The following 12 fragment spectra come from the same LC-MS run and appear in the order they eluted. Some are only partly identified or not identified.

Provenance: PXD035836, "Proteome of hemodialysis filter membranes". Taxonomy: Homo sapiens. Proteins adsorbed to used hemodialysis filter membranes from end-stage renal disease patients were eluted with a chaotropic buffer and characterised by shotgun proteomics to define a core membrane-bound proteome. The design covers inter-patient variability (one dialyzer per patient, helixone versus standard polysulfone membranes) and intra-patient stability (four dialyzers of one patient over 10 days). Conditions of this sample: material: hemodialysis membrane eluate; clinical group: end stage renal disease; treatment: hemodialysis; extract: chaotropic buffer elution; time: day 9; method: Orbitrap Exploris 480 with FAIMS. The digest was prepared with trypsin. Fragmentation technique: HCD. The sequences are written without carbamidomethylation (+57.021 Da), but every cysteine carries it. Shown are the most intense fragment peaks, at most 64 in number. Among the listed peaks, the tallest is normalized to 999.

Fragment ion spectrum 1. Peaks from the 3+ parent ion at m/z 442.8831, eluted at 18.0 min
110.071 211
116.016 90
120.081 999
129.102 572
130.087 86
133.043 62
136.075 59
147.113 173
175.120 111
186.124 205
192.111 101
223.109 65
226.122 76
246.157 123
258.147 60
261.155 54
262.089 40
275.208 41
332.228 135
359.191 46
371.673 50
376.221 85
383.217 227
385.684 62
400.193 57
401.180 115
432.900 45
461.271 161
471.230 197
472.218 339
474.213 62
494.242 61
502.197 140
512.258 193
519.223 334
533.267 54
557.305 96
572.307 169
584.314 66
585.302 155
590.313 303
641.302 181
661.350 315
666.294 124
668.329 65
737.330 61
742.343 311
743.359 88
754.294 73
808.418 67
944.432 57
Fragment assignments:
472.218,b4
742.343,y6
383.217,y3
110.071,immonium H
512.258,y4
641.302,y5
585.302,b5
246.157,y2
401.180,b3
175.120,y1
192.111,y3 2+
557.305,a5
668.329,b6-H2O
494.242,y4-H2O
944.432,b8
371.673,y6 2+
Suggested sequence: RDQ[Deamidated]ALTEEHAR [strong]

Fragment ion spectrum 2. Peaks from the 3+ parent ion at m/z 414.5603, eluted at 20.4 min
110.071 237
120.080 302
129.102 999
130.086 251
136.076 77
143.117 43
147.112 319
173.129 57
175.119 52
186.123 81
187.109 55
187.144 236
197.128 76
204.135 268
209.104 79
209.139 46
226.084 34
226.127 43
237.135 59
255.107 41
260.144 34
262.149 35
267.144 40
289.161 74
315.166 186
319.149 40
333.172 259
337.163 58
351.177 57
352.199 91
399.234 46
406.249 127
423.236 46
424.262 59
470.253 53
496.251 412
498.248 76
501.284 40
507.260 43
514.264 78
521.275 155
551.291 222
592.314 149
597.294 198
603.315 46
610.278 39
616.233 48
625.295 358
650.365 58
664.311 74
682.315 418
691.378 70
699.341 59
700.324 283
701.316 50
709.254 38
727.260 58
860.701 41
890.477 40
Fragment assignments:
129.102,y1-H2O
147.112,y1
130.086,y1-NH3
110.071,immonium H
187.144,a2
551.291,b5
521.275,y4
592.314,y5
406.249,y3
352.199,b3
514.264,y9 2+
197.128,b2-H2O
691.378,y6
337.163,int. HAQ
650.365,b6
423.236,b4
267.144,b5-H2O 2+
890.477,y8
Suggested sequence: TLHAQVADMKK [very strong]

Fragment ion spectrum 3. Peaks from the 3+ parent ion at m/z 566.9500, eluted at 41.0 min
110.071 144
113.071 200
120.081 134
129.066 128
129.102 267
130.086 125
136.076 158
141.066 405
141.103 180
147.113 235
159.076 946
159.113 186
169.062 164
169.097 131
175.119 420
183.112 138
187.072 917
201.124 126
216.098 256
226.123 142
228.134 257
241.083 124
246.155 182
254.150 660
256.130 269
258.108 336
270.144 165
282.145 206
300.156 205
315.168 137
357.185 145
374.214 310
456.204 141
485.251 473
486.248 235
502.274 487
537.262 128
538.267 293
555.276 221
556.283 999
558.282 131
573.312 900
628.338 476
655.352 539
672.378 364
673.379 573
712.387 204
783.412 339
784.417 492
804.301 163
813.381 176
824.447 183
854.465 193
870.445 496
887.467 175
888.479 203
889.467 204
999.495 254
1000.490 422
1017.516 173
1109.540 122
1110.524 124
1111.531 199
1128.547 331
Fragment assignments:
556.283,y5-NH3
159.076,a2
187.072,b2
573.312,y5
655.352,y6-NH3
870.445,y8-NH3
502.274,y4
485.251,y4-NH3
175.119,y1
672.378,y6
783.412,y7-NH3
374.214,y3
228.134,int. VQ
216.098,int. SQ
555.276,b6-H2O
282.145,b3-H2O
300.156,b3
246.155,y2
887.467,y8
169.062,b2-H2O
357.185,y3-NH3
183.112,int. LS-H2O
315.168,int. SVQ
201.124,int. LS
1109.540,y10-NH3
Suggested sequence: DALSSVQE[Dehydrated]SQVAQQAR [very weak] / DALS[Dehydrated]SVQESQVAQQAR [very weak] / DALSS[Dehydrated]VQESQVAQQAR [very weak]
The doubt is over which residue is modified.

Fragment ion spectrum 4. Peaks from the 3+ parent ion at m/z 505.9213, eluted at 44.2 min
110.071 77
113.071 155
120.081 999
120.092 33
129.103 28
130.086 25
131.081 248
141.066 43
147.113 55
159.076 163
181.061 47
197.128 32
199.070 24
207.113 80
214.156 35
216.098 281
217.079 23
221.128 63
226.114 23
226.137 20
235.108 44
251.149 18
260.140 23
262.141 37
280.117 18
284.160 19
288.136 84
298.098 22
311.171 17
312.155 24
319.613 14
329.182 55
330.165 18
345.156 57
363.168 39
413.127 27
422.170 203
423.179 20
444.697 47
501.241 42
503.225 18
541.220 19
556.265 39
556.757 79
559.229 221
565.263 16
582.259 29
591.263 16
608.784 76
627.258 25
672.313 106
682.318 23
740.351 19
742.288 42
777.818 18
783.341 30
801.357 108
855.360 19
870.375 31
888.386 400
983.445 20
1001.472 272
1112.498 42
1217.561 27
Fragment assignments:
120.081,immonium F
888.386,y7
1001.472,y8
559.229,y4
422.170,y3
801.357,y6
672.313,y5
110.071,immonium H
147.113,y1
444.697,y7 2+
501.241,y8 2+
262.141,y2
870.375,y7-H2O
783.341,y6-H2O
129.103,y1-H2O
130.086,y1-NH3
312.155,int. LSE-H2O
298.098,int. HC
541.220,y4-H2O
330.165,int. LSE
280.117,y4 2+
251.149,int. LH
Suggested sequence: PAFAKLSELHCDK [strong]

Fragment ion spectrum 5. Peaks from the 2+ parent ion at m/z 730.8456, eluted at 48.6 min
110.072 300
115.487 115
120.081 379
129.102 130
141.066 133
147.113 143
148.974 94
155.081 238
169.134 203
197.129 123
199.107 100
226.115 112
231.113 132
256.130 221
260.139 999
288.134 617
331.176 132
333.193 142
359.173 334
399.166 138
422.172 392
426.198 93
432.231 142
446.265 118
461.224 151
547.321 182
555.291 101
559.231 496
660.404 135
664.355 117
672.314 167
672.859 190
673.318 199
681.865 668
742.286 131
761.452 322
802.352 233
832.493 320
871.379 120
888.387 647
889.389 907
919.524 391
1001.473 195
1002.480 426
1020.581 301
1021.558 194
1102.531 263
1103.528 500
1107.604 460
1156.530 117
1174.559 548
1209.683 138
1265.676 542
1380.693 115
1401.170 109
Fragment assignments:
260.139,a3
888.387,y7
288.134,b3
559.231,y4
422.172,y3
120.081,immonium F
359.173,b4
110.072,immonium H
1102.531,y9
1001.473,y8
672.314,y5
147.113,y1
141.066,b2
331.176,a4
129.102,y1-H2O
1156.530,y10-NH3
555.291,b6-H2O
Suggested sequence: GT[Dehydrated]FATLSELHCDK [strong]

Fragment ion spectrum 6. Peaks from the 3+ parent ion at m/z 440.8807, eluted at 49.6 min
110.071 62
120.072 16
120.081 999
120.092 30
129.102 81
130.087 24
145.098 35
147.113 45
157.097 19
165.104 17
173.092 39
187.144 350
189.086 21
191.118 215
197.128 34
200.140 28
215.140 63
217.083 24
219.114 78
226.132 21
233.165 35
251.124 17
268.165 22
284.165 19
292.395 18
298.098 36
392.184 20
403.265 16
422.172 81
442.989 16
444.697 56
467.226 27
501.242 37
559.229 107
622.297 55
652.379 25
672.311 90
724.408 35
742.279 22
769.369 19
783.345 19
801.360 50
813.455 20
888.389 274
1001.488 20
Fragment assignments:
120.081,immonium F
187.144,int. TL-CO
888.389,y7
191.118,a2
559.229,y4
672.311,y5
129.102,y1-H2O
422.172,y3
219.114,b2
215.140,int. TL
110.071,immonium H
444.697,y7 2+
801.360,y6
147.113,y1
173.092,int. AT
501.242,y8 2+
298.098,int. HC
145.098,int. AT-CO
197.128,int. TL-H2O
467.226,int. SELH
217.083,int. SE
130.087,y1-NH3
189.086,int. SE-CO
1001.488,y8
783.345,y6-H2O
Suggested sequence: FATLSELHCDK [very strong]

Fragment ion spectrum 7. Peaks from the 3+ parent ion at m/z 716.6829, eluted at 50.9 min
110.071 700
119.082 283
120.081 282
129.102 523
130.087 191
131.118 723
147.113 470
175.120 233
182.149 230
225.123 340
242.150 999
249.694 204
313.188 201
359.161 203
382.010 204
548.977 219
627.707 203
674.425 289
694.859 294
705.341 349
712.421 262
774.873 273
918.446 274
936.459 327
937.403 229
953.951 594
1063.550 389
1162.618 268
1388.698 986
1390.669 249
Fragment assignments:
242.150,b2
1388.698,y13
953.951,y18 2+
129.102,y1-H2O
147.113,y1
1063.550,y10
705.341,y7
225.123,b2-NH3
694.859,y13 2+
774.873,y14 2+
1162.618,y11
313.188,b3
130.087,y1-NH3
Suggested sequence: LQAADTCPEVKMVGLEGSDK [strong]

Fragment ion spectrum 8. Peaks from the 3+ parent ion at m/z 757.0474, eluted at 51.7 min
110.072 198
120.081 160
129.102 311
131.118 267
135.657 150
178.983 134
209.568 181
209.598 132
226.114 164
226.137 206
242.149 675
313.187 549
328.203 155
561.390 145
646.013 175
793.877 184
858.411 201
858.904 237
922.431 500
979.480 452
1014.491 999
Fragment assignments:
1014.491,y18 2+
242.149,b2
313.187,b3
922.431,y16 2+
979.480,b9-H2O
858.411,y15 2+
793.877,y14 2+
Suggested sequence: IQALQQ[Deamidated]QADEAEDRAQGLQR [moderate] / IQALQ[Deamidated]QQADEAEDRAQGLQR [very weak] / IQALQQQADEAEDRAQGLQ[Deamidated]R [very weak]
The doubt is over which residue is modified.

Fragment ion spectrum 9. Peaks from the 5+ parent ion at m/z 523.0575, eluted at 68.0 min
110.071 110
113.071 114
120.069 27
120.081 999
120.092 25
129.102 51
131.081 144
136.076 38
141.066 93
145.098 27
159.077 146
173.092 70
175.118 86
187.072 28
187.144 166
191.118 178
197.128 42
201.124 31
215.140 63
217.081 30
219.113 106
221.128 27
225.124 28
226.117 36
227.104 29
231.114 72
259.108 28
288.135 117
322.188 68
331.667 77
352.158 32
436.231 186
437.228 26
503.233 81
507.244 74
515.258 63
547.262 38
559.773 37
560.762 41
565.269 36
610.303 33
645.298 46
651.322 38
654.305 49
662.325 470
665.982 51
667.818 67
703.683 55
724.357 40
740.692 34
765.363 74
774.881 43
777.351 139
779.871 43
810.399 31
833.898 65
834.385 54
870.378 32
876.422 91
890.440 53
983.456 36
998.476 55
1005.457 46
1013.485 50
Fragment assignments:
120.081,immonium F
662.325,y5
436.231,y3
159.077,b2
131.081,a2
777.351,y6
288.135,b3-H2O
110.071,immonium H
141.066,b2-H2O
876.422,y7
175.118,y1
503.233,b5
331.667,y5 2+
765.363,y12 2+
507.244,y8 2+
322.188,y2
833.898,y13 2+
703.683,y17 3+
998.476,y16 2+
890.440,y14 2+
665.982,y16 3+
1013.485,y8
645.298,y5-NH3
547.262,y4-H2O
565.269,y4
201.124,int. LS
217.081,int. SE
227.104,int. PE
Suggested sequence: GTFS[Dehydrated]QLSELHCDKLHVDPENFR [moderate] / GTFSQLS[Dehydrated]ELHCDKLHVDPENFR [very weak] / GT[Dehydrated]FSQLSELHCDKLHVDPENFR [very weak]
The doubt is over which residue is modified.

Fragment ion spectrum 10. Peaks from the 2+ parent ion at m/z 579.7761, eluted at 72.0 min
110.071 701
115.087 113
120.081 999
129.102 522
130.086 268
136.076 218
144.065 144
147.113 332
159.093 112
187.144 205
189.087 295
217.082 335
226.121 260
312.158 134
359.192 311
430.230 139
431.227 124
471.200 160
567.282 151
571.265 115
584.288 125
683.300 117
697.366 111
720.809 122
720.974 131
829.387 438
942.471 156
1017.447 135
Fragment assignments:
120.081,immonium F
110.071,immonium H
129.102,y1-H2O
829.387,y7
217.082,b2
147.113,y1
359.192,y3
189.087,a2
130.086,y1-NH3
471.200,int. FDHA
942.471,y8
567.282,y5
430.230,y4
312.158,b3-H2O
571.265,parent-NH3 2+
Suggested sequence: DTLFDHAPDK [very strong]

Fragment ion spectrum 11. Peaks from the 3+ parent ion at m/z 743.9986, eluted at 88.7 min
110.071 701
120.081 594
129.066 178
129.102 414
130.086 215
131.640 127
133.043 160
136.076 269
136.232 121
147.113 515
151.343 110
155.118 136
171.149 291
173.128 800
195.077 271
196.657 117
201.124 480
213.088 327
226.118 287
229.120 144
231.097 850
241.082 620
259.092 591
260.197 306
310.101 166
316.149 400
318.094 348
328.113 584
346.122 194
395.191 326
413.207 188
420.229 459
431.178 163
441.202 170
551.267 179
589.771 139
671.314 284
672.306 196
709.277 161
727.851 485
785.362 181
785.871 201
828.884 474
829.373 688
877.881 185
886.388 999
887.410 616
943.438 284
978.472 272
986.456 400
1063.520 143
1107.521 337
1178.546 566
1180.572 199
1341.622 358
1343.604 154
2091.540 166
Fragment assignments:
886.388,y14 2+
231.097,a2
173.128,int. SL-CO
241.082,b2-H2O
259.092,b2
328.113,b3-H2O
1178.546,y9
147.113,y1
727.851,y11 2+
201.124,int. SL
828.884,y13 2+
420.229,y3
129.102,y1-H2O
316.149,int. SLD
986.456,y16 2+
1341.622,y10
318.094,int. DSD
1107.521,y8
260.197,y2
671.314,y10 2+
136.076,immonium Y
130.086,y1-NH3
346.122,b3
877.881,y14-NH3 2+
785.362,y12 2+
441.202,b4-H2O
431.178,int. LDSD
133.043,immonium C(cam)
229.120,int. LD
589.771,y9 2+
Suggested sequence: EESLDSDLYAE[Dehydrated]LRCM[Oxidation]CIK [weak]

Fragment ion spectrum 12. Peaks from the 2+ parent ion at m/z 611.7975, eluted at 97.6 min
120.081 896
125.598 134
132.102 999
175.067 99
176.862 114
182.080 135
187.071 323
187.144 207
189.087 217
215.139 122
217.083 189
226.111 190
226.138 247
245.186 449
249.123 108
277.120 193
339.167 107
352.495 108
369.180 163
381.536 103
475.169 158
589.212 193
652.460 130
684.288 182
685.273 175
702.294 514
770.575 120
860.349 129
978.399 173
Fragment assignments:
132.102,y1
120.081,immonium F
702.294,b6
245.186,y2
189.087,a2
277.120,int. FE
589.212,b5
217.083,b2
684.288,b6-H2O
685.273,b6-NH3
978.399,b8
475.169,b4
249.123,int. FE-CO
Suggested sequence: SEEENLFEII [very strong]